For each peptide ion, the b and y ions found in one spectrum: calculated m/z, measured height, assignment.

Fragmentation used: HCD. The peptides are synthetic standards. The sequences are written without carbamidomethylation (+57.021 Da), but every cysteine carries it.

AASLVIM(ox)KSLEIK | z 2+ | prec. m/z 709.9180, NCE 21
147.1128 50 y(1)
230.1135 9 b(3)
260.1969 100 y(2)
343.1976 29 b(4)
442.2660 50 b(5)
489.2886 11 y(8)++
502.3235 11 y(4)
538.8228 13 y(9)++
555.3501 10 b(6)
580.3232 36 b(11)++
589.3555 23 y(5)
595.3649 11 y(10)++
638.8809 65 y(11)++
717.4505 21 y(6)
830.4804 9 b(8)
864.4859 36 y(7)
917.5125 11 b(9)
977.5700 75 y(8)
1076.6384 33 y(9)
1159.6392 87 b(11)
1272.7231 41 b(12)

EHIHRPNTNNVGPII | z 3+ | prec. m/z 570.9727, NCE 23
132.1019 18 y(1)
245.1860 1 y(2)
342.2387 5 y(3)
399.2602 4 y(4)
607.2947 13 b(10)++
656.8289 21 b(11)++
685.3396 100 b(12)++
733.8660 4 b(13)++
790.4080 46 b(14)++

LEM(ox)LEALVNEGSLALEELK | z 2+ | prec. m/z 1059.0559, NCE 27
147.1128 13 y(1)
260.1969 23 y(2)
389.2395 24 y(3)
390.1693 30 b(3)
503.2534 17 b(4)
518.2820 41 y(4)
631.3661 34 y(5)
702.4033 26 y(6)
703.3331 11 b(6)
815.4873 17 y(7)
902.5193 12 y(8)
915.4856 27 b(8)
959.5408 67 y(9)
1088.5834 32 y(10)
1158.5710 14 b(10)
1202.6263 100 y(11)

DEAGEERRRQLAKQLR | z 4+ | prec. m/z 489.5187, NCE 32
175.1190 6 y(1)
245.0768 19 b(2)
288.2030 1 y(2)
316.1139 2 b(3)
367.1795 1 b(9)+++
373.1354 1 b(4)
390.2510 1 y(9)+++
409.8657 1 b(10)+++
416.2616 3 y(3)
442.2847 20 y(10)+++
447.5604 1 b(11)+++
471.2394 1 b(12)+++
502.1780 1 b(5)
506.8224 2 y(8)++
513.9377 2 b(13)+++
528.3131 2 y(12)+++
544.3566 2 y(4)
547.3203 28 y(13)+++
570.9993 100 y(14)+++
594.3186 5 b(15)+++
614.0135 8 y(15)+++
615.3937 1 y(5)
728.4777 1 y(6)
770.4030 1 b(13)++
856.5363 1 y(7)

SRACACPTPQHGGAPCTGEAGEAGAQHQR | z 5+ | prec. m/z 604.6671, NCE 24
175.1190 3 y(1)
238.1077 2 b(4)++
244.1404 1 b(2)
273.6263 12 b(5)++
303.1775 5 y(2)
342.1688 2 y(10)+++
348.6805 5 y(6)++
353.6416 33 b(6)++
384.1990 14 y(7)++
402.1680 4 b(7)++
404.1902 3 y(12)+++
437.8727 6 y(13)+++
440.2365 5 y(3)
448.7203 2 y(8)++
452.6918 19 b(8)++
475.2082 9 b(4)
477.2310 39 y(9)++
484.5471 1 b(14)+++
512.7496 61 y(10)++
516.8980 7 b(15)+++
523.5672 43 y(15)+++
546.2453 37 b(5)
547.2462 10 y(16)+++
577.2709 28 y(11)++
605.7816 69 y(12)++
630.9468 4 y(19)+++
633.7770 2 b(11)++
639.3322 2 y(5)
656.3054 63 y(13)++
662.2877 2 b(12)++
689.6245 2 b(20)+++
690.7984 8 b(13)++
696.3536 12 y(6)
705.9839 50 y(21)+++
706.2759 15 b(6)
726.3170 100 b(14)++
739.6665 4 y(22)+++
767.3907 10 y(7)
772.0175 86 y(23)+++
774.8434 4 b(15)++
784.8472 12 y(15)++
820.3657 1 y(16)++
825.3610 3 y(24)+++
848.8765 2 y(17)++
854.8587 20 b(16)++
877.3871 6 y(18)++
904.3764 5 b(8)
905.3825 8 b(17)++
906.3836 7 b(27)+++
933.8932 8 b(18)++
945.9166 3 y(19)++
953.4548 6 y(9)
998.4146 6 b(19)++
1024.4918 3 y(10)
1058.4723 2 y(21)++
1129.4877 2 b(10)

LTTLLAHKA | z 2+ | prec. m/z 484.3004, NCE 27
215.1390 56 b(2)
218.1499 19 y(2)
316.1867 8 b(3)
326.7107 4 y(6)++
355.2088 26 y(3)
377.2345 34 y(7)++
426.2459 36 y(4)
427.7584 34 y(8)++
429.2708 8 b(4)
439.7766 3 b(8)++
539.3300 54 y(5)
542.3548 2 b(5)
613.3920 1 b(6)
652.4141 33 y(6)
750.4509 2 b(7)
753.4617 100 y(7)
854.5094 30 y(8)

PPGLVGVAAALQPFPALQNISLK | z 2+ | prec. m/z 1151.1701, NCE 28
147.1128 7 y(1)
195.1128 1 b(2)
252.1343 4 b(3)
260.1969 7 y(2)
347.2289 37 y(3)
365.2183 24 b(4)
460.3130 10 y(4)
464.2867 53 b(5)
521.3082 14 b(6)
574.3559 20 y(5)
620.3766 47 b(7)
691.4138 33 b(8)
702.4145 17 y(6)
762.4509 33 b(9)
815.4985 10 y(7)
833.4880 37 b(10)
946.5720 47 b(11)
983.5884 41 y(9)
1054.1173 3 y(21)++
1074.6306 98 b(12)
1102.6437 6 y(22)++
1130.6569 5 y(10)
1227.7096 100 y(11)
1318.7518 33 b(14)
1355.7682 18 y(12)
1468.8522 17 y(13)
1486.8417 4 b(16)
1539.8893 15 y(14)
1599.9258 6 b(17)
1610.9265 11 y(15)
1681.9636 11 y(16)
1727.9843 3 b(18)
1781.0320 2 y(17)
1842.0272 2 b(19)
1937.1218 2 y(19)

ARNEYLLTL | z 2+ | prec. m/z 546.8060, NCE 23
132.1019 12 y(1)
233.1496 72 y(2)
346.2336 5 y(3)
374.1928 6 b(6)++
430.7349 10 b(7)++
471.2310 2 b(4)
481.2587 21 b(8)++
634.2944 6 b(5)
747.3784 39 b(6)
860.4625 100 b(7)
961.5101 14 b(8)

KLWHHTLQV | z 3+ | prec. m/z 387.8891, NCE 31
118.0863 100 y(1)
242.1863 12 b(2)
351.6954 34 b(5)++
402.2192 82 b(6)++
428.2656 9 b(3)
458.7612 39 b(7)++
565.3245 59 b(4)
702.3834 16 b(5)
803.4311 13 b(6)
916.5152 9 b(7)

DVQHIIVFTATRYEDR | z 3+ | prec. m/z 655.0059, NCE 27
175.1190 19 y(1)
215.1026 12 b(2)
290.1459 15 y(2)
343.1612 7 b(3)
455.7225 1 y(7)++
480.2201 22 b(4)
506.2463 1 y(8)++
579.7805 7 y(9)++
582.2518 1 y(4)
593.3042 21 b(5)
629.3148 20 y(10)++
685.8568 100 y(11)++
691.3830 1 b(12)++
706.3882 4 b(6)
742.3988 83 y(12)++
805.4567 3 b(7)
810.9283 99 y(13)++
837.4359 12 b(14)++
874.9576 38 y(14)++
894.9494 11 b(15)++

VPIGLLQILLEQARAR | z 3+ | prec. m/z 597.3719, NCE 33
175.1190 3 y(1)
197.1284 10 b(2)
367.2340 1 b(4)
478.7854 2 y(8)++
480.3181 1 b(5)
535.3275 5 y(9)++
599.3568 12 y(10)++
601.3528 2 y(5)
655.8988 21 y(11)++
712.4408 7 y(12)++
740.9515 100 y(13)++
797.4936 53 y(14)++
846.0200 20 y(15)++

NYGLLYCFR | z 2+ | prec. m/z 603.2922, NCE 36
175.1190 16 y(1)
278.1135 53 b(2)
322.1874 7 y(2)
335.1350 37 b(3)
379.6863 1 y(5)++
448.2191 2 b(4)
482.2180 17 y(3)
645.2814 55 y(4)
758.3654 62 y(5)
871.4495 20 y(6)
928.4709 100 y(7)
1091.5343 3 y(8)